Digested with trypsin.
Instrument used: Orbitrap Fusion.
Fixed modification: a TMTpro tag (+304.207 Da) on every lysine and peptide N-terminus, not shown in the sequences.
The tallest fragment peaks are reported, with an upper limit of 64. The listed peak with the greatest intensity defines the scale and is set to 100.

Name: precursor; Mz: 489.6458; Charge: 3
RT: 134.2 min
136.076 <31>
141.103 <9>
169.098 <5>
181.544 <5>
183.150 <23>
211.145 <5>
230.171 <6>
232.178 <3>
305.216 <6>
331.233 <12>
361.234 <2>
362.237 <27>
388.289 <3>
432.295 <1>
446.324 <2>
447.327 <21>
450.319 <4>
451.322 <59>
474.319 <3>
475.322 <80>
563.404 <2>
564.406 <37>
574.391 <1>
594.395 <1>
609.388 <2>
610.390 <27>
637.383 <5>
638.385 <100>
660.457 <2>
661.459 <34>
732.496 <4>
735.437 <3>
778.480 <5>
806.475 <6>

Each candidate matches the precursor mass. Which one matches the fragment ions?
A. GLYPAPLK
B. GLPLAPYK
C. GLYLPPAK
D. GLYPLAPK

Option: A; peptide: GLYPAPLK. In terms of matched b and y ions, the counts are 10 for A, 3 for B, 4 for C and 6 for D.

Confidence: confident
Matched peaks:
  136.076 immonium Y
  141.103 int PA-CO
  169.098 int PA
  183.150 int PL-CO
  211.145 int PL
  305.216 tag ion
  331.233 y3(2+)
  362.237 b1
  447.327 a2
  451.322 y1
  475.322 b2
  564.406 y2
  610.390 a3
  638.385 b3
  661.459 y3
  732.496 y4
  735.437 b4
  778.480 a5
  806.475 b5